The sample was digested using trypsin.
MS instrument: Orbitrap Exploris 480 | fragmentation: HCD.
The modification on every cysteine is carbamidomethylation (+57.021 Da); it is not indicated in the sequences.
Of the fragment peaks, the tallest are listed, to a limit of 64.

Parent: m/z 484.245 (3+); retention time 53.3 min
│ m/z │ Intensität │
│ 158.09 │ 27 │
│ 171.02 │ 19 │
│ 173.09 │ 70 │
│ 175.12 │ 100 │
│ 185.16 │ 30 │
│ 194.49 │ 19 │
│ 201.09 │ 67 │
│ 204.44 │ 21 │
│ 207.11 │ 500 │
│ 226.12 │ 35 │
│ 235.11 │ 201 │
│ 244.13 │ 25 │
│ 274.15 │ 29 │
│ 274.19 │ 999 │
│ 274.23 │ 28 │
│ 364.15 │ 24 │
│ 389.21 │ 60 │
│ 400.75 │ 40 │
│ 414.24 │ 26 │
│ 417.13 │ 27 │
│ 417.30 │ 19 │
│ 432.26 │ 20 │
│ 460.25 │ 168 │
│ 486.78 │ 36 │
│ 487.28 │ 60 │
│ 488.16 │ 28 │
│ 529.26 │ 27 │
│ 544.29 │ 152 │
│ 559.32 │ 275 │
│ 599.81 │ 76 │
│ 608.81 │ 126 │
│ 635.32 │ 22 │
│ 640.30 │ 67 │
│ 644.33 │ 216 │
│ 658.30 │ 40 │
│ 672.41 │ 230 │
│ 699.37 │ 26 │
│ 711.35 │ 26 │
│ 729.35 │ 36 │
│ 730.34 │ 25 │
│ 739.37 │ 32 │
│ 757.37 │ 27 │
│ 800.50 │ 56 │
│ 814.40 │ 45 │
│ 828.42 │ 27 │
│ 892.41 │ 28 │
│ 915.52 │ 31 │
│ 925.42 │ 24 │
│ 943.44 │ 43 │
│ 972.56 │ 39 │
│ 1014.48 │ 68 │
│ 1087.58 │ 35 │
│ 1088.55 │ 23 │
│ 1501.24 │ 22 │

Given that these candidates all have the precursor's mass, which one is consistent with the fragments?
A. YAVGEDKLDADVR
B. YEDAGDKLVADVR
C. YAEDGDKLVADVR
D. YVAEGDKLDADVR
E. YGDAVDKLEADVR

Final answer: C, YAEDGDKLVADVR. Ion matches (b and y): 7 for A, 13 for B, 18 for C, 5 for D and 5 for E.

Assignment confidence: confident
Fragment ions:
175.12: y1
274.19: y2
389.21: y3
460.25: y4
559.32: y5
672.41: y6
800.50: y7
400.75: y7(2+)
915.52: y8
972.56: y9
486.78: y9(2+)
1087.58: y10
544.29: y10(2+)
608.81: y11(2+)
644.33: y12(2+)
235.11: b2
364.15: b3
892.41: b8
158.09: y1-17
599.81: y11-18(2+)
635.32: y12-18(2+)
207.11: a2
173.09: internal AE-28
201.09: internal AE
244.13: internal DK
414.24: internal GDKL
417.13: internal EDGD